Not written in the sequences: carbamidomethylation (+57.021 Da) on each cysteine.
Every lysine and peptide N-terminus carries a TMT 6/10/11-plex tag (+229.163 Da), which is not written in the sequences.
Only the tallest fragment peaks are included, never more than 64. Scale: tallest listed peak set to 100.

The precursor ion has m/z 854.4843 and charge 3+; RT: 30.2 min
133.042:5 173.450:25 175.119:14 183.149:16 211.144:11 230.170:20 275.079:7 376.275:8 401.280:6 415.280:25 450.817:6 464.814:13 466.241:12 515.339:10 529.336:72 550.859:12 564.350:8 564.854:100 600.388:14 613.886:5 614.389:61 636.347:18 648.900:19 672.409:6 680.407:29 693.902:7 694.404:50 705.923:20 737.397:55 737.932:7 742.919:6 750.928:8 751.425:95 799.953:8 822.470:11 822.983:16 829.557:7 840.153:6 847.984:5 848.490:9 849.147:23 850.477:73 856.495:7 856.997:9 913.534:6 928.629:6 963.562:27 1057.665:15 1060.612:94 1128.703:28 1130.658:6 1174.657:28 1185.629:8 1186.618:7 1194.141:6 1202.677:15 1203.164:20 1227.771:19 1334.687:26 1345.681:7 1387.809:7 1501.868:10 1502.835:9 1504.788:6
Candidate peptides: {"LKEVEAVCNPIITAVYQR": "fairly confident, 90%"}
Calculated monoisotopic mass: 2560.4453 Da
Cleavages seen: 13 of 17
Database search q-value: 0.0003
Order taken from the database: L1-E3, A14-V15, Y16-Q17
Annotation: C(cam) immonium = 133.042 | y1 = 175.119 | internal PI-28 = 183.149 | internal PI = 211.144 | tag ion = 230.170 | internal CN = 275.079 | b3^2 = 415.280 | b4^2 = 464.814 | y3 = 466.241 | b5^2 = 529.336 | b6^2 = 564.854 | b7^2 = 614.389 | y5 = 636.347 | b8^2 = 694.404 | y6 = 737.397 | b9-17^2 = 742.919 | b9^2 = 751.425 | b10^2 = 799.953 | b3 = 829.557 | b11-17^2 = 847.984 | parent-18^3 = 848.490 | y7 = 850.477 | b11^2 = 856.495 | b11^2 13C = 856.997 | b4 = 928.629 | y8 = 963.562 | b5 = 1057.665 | y9 = 1060.612 | b6 = 1128.703 | y10 = 1174.657 | b7 = 1227.771 | y11 = 1334.687 | b8 = 1387.809 | y13 = 1504.788

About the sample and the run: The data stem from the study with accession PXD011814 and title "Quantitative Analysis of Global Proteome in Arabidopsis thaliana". Sample organism: Arabidopsis thaliana. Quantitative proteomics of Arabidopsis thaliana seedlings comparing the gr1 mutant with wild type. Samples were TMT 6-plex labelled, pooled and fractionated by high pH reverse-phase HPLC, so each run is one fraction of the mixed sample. The sample: material: seedling. For digestion, trypsin was used. Setup: Q Exactive, HCD.